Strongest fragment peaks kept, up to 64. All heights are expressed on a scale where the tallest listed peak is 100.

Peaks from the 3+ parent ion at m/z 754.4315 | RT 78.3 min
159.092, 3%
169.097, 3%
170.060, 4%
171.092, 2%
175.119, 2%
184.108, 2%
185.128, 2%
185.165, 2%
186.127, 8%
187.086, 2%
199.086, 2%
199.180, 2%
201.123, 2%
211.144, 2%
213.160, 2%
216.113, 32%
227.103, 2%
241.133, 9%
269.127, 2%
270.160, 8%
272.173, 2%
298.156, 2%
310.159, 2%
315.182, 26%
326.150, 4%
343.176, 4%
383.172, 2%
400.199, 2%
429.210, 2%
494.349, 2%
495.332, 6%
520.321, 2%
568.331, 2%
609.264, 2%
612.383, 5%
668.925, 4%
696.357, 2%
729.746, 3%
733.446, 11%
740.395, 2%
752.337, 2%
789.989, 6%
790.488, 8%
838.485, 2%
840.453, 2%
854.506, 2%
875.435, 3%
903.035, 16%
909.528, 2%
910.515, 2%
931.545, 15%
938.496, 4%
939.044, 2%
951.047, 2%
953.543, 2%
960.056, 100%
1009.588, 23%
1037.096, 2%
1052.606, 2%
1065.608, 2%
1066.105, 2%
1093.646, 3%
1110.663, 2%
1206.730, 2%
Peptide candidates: {"[Carbamidomethyl]-WVGGPEIELIAIATGGRIVPR": "uncertain"}
Peaks accounted for: 175.119 is y1 | 272.173 is y2 | 520.321 is y10^2+ | 1110.663 is y11 | 612.383 is y12^2+ | 668.925 is y13^2+ | 733.446 is y14^2+ | 789.989 is y15^2+ | 854.506 is y16^2+ | 903.035 is y17^2+ | 931.545 is y18^2+ | 960.056 is y19^2+ | 1009.588 is y20^2+ | 343.176 is b2 | 400.199 is b3 | 838.485 is y8-NH3 | 909.528 is y9-NH3 | 1093.646 is y11-NH3 | 1206.730 is y12-NH3 | 951.047 is y19-H2O^2+ | 216.113 is a1 | 315.182 is a2 | 185.128 is internal-IA | 185.165 is internal-IV-CO | 213.160 is internal-IV | 227.103 is internal-PE | 159.092 is immonium W | 790.488 is y15^2+ iso1

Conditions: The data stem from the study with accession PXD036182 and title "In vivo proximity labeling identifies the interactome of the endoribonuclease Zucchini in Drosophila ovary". Origin (species): Drosophila melanogaster. Experimental condition: material: ovary; genotype: transgenic Zucchini-TurboID; treatment: bait: Zucchini-TurboID; extract: streptavidin-enriched biotinylated peptides. The digesting enzyme was trypsin. Tandem mass spectra were obtained on Orbitrap Eclipse by means of HCD fragmentation.